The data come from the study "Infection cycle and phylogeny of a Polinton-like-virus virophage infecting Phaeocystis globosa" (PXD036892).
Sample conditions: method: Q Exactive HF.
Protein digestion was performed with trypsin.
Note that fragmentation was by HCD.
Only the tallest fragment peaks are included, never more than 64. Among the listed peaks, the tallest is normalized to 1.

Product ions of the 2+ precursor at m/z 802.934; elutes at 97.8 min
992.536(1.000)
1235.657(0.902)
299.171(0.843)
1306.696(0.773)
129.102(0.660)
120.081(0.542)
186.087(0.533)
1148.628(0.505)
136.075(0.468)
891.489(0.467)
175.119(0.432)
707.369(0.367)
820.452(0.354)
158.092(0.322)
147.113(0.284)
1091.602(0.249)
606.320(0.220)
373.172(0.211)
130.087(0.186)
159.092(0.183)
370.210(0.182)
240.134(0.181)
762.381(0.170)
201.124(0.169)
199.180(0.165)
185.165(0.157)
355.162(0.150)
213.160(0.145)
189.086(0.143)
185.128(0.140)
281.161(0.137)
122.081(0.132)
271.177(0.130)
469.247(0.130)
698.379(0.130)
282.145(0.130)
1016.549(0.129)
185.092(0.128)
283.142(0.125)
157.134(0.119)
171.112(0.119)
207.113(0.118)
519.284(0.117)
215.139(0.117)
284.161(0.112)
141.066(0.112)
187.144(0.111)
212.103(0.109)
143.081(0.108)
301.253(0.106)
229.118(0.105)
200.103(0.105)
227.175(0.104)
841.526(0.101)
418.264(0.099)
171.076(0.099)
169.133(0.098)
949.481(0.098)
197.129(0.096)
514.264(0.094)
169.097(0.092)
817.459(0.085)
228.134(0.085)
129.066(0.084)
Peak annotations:
m/z 175.119: y1 +R
m/z 519.284: y5
m/z 606.320: y6 +S
m/z 707.369: y7 +T
m/z 820.452: y8 +L
m/z 891.489: y9 +A
m/z 992.536: y10 +T
m/z 1091.602: y11 +V
m/z 1148.628: y12 +G
m/z 1235.657: y13 +S
m/z 1306.696: y14 +A
m/z 186.087: b2 +NA
m/z 299.171: b3 +L
m/z 370.210: b4 +A
m/z 514.264: b6 +SG
m/z 281.161: b3-H2O
m/z 282.145: b3-NH3
m/z 158.092: a2
m/z 271.177: a3
m/z 157.134: int(AL-CO)
m/z 171.076: int(TS-H2O)
m/z 185.128: int(AL)
m/z 187.144: int(LT-CO)
m/z 189.086: int(TS)
m/z 197.129: int(LT-H2O)
m/z 201.124: int(VT)
m/z 215.139: int(LT)
Top hit: NALASGVTALTSGVTSR, 99%
Matched intensity: 59% | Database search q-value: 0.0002 | Source protein: Vacuolar protein sorting-associated protein 45 (PANT1444_LOCUS18183, A0A7S0NCH0) | Observed mass: 1603.853 Da | Order not fixed by the main ion series: N1-A2, G13-S16